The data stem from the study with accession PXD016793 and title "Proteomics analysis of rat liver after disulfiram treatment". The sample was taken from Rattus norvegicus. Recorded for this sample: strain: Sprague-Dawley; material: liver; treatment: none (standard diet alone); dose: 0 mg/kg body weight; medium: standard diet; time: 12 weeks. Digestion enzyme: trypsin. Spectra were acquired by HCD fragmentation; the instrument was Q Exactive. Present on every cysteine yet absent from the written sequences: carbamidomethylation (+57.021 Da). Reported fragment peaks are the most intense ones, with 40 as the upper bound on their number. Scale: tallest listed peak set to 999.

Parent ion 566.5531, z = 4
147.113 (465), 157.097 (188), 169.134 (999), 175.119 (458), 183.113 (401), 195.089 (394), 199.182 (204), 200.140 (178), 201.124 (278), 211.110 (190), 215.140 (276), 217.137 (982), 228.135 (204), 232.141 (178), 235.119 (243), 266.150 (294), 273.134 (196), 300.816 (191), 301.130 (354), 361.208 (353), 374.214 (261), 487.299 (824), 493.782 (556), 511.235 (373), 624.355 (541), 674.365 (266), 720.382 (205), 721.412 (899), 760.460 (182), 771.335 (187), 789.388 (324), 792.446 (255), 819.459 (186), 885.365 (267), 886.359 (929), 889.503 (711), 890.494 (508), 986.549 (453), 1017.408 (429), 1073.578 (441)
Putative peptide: LNGHLANVAHYSPPAPHLQAR - confident, 99%
PTMs: none
Bond coverage: 13 of 20
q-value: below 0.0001
Source protein: 2-oxoadipate dehydrogenase complex component E1 (Dhtkd1, Q4KLP0)
Species: Rattus norvegicus
Peaks accounted for: 175.119 is y_1, 374.214 is y_3, 487.299 is y_4, 624.355 is y_5, 721.412 is y_6, 361.208 is y_6++, 792.446 is y_7, 889.503 is y_8, 986.549 is y_9, 493.782 is y_9++, 1073.578 is y_10, 228.135 is b_2, 720.382 is b_7, 819.459 is b_8, 890.494 is b_9, 211.110 is b_2-NH3, 200.140 is a_2, 195.089 is internal GH, 235.119 is internal PH, 266.150 is internal PPA, 273.134 is internal HY-CO, 301.130 is internal HY